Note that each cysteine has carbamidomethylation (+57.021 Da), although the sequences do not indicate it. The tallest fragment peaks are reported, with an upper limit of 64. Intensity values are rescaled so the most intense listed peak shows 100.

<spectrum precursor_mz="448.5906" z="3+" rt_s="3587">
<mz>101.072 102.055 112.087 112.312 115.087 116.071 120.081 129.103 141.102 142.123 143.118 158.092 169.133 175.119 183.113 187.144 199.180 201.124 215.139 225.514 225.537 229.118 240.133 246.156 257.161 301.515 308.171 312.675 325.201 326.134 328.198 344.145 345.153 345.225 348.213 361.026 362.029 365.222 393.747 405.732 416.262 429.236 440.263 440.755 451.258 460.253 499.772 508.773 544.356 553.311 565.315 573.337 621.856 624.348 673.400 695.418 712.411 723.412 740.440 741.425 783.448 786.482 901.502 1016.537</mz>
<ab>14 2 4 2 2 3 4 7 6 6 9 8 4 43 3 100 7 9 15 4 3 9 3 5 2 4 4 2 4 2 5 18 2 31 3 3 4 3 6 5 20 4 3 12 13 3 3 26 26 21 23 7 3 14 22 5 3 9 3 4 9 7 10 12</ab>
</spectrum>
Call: TLIDDLEKAVAR
Probability: 99%
Chemical formula: C58H102N16O20
Intensity explained: 65%
Backbone bonds with an ion: 11 of 11
Protein: Elongation factor G-like protein EF-G2 (OGH68_06285, A0ABY6IHC0)
Precursor neutral mass: 1342.750 Da
Order not fixed by the main ion series: none
Peak identities: 175.119 y1, 246.156 y2, 345.225 y3, 416.262 y4, 544.356 y5, 673.400 y6, 786.482 y7, 393.747 y7 2+, 451.258 y8 2+, 1016.537 y9, 508.773 y9 2+, 565.315 y10 2+, 621.856 y11 2+, 215.139 b2, 158.092 y1-NH3, 328.198 y3-NH3, 499.772 y9-H2O 2+, 187.144 a2, 201.124 int(ID-CO), 229.118 int(ID), 344.145 int(IDD), 102.055 immonium E, 112.087 immonium R-NH3

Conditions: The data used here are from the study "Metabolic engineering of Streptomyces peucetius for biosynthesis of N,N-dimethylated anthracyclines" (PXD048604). The sample comes from Streptomyces peucetius subsp. caesius. Digestion protease: trypsin. Instrument: Q Exactive HF (fragmentation by HCD).